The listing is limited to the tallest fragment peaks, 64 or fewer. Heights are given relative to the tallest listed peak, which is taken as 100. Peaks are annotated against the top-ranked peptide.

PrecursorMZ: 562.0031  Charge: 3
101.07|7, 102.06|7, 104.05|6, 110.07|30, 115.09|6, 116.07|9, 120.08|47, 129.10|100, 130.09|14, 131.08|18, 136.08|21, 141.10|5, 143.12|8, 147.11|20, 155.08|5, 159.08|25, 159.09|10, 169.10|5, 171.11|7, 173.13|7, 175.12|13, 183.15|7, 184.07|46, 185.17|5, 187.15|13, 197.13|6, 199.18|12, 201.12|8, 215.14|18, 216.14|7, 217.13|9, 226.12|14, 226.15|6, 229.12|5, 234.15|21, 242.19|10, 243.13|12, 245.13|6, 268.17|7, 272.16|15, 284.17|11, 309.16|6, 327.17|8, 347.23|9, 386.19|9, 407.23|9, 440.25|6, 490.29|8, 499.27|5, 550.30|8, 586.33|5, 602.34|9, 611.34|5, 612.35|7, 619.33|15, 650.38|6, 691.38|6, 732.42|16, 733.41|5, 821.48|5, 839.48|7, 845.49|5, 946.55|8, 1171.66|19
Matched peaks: 147.11 -> y1 +K, 234.15 -> y2 +S, 347.23 -> y3 +L, 490.29 -> y4 +E(+14.02), 619.33 -> y5 +E, 732.42 -> y6 +I, 845.49 -> y7 +L, 946.55 -> y8 +T, 1171.66 -> y10 +PQ, 586.33 -> y10(2+), 650.38 -> y11(2+) +K, 159.08 -> b2 +TG, 272.16 -> b3 +L, 129.10 -> y1-H2O, 130.09 -> y1-NH3, 216.14 -> y2-H2O, 821.48 -> b8-H2O, 131.08 -> a2, 309.16 -> PQT-H2O internal, 327.17 -> PQT internal, 386.19 -> IEE(+14.02) internal, 440.25 -> PQTL internal, 499.27 -> LIEE(+14.02) internal, 101.07 -> imm(Q), 102.06 -> imm(E)
Interpretation: TGLIKPQTLIEE(+14.02)LSK (confidence 85%); else TGLIKPQTLIE(+14.02)ELSK (confidence 5%)
Positional isomers that this scan does not fully resolve.
Mods: methylation on E12
Molecular formula: C76H134N18O24
Theoretical neutral mass: 1682.9818 Da
Mass error: +3.3 ppm
Bond coverage: 12 of 14
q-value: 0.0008
Species: Neurospora crassa
Neutral mass: 1682.987 Da

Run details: Sampled organism(s): Neurospora crassa. Experimental condition: strain: FGSC 2489; genotype: wild type; medium: Vogel's salts, pre-grown on 2% sucrose; treatment: cellobiose; dose: 0.5%; time: 2 minute. The proteins underwent trypsin digestion. Mass spectrometer used: Q Exactive.